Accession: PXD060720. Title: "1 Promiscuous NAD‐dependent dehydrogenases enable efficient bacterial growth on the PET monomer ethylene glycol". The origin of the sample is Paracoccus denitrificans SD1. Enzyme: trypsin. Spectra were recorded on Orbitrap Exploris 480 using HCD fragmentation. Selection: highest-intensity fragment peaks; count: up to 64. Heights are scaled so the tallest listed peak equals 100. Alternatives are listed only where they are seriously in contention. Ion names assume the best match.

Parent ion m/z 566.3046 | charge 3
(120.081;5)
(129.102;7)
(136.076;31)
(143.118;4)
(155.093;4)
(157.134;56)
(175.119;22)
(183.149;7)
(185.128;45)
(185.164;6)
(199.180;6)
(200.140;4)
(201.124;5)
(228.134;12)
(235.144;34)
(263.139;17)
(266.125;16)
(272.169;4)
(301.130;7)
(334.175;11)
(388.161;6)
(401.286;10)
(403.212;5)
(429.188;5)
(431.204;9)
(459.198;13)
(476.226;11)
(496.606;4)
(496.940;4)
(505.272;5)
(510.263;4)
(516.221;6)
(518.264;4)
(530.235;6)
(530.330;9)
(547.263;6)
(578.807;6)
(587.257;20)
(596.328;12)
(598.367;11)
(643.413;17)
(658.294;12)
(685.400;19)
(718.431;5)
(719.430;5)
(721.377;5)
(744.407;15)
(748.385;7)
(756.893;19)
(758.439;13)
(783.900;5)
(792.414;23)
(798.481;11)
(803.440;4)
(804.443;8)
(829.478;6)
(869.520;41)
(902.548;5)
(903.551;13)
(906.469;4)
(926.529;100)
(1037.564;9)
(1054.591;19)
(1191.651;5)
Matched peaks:
immonium Y	136.076
a2	157.134
y1	175.119
b2	185.128
int. HQ	266.125
int. YH	301.130
int. SYH	388.161
y3	401.286
int. YHQ	429.188
int. ASYH	459.198
int. SYHQ	516.221
y4	530.330
y10 2+	596.328
y5	643.413
y12 2+	721.377
y13-NH3 2+	748.385
y13 2+	756.893
y6	758.439
y14-NH3 2+	783.900
y14 2+	792.414
y7	829.478
y8	926.529
y9-NH3	1037.564
y9	1054.591
y10	1191.651
Sequence: LAASYHQPADLEIIR
Match probability: 99%
Modified residues: none
Monoisotopic mass: 1695.8944 Da
Error: -1.4 ppm
Cleavages seen: 12 of 14
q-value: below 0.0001
Taxon: Paracoccus denitrificans
Stretches of unproven order: S4-Y5